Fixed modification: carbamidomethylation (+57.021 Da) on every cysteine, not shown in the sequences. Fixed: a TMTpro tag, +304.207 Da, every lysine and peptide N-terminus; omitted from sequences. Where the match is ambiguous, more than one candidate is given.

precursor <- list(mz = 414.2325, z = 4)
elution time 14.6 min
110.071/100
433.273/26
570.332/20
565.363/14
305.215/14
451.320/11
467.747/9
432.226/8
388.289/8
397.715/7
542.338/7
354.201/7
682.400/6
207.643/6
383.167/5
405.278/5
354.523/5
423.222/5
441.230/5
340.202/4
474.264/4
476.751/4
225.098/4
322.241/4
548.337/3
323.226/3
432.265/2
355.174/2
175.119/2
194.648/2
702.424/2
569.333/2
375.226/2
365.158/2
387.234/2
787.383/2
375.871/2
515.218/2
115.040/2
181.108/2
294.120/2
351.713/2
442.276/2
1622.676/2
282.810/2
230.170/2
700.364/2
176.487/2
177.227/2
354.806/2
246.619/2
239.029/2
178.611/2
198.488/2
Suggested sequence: QHHSSAHNK
P(correct): 0.99
Modifications: only the fixed ones; Calculated monoisotopic mass: 1652.8992 Da; Intensity explained: 75%; Backbone bonds with an ion: 8 of 8; Protein's organism: Homo sapiens; Neutral mass: 1652.901 Da
Peak labels: 110.071 -> Imm-H; 225.098 -> int HS; 305.215 -> cleaved tag; 351.713 -> y3 2+; 354.201 -> b3 2+; 383.167 -> int HSSA; 387.234 -> y4 2+; 397.715 -> b4 2+; 405.278 -> a1; 432.226 -> b5-H2O 2+; 433.273 -> b1; 441.230 -> b5 2+; 451.320 -> y1; 467.747 -> b6-H2O 2+; 474.264 -> y6 2+; 476.751 -> b6 2+; 542.338 -> a2; 548.337 -> y2-NH3; 565.363 -> y2; 570.332 -> b2; 702.424 -> y3

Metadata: The sample comes from Homo sapiens. Recorded for this sample: strain: HEC-50B; material: cells; time: 12 days culture; extract: phosphopeptides (Fe-NTA enrichment); mixed conditions: wild type and MAPK14 knockout, 2D monolayer and 3D spheroid; fraction: 3. Digest: trypsin. Data were collected with HCD fragmentation on Orbitrap Exploris 480.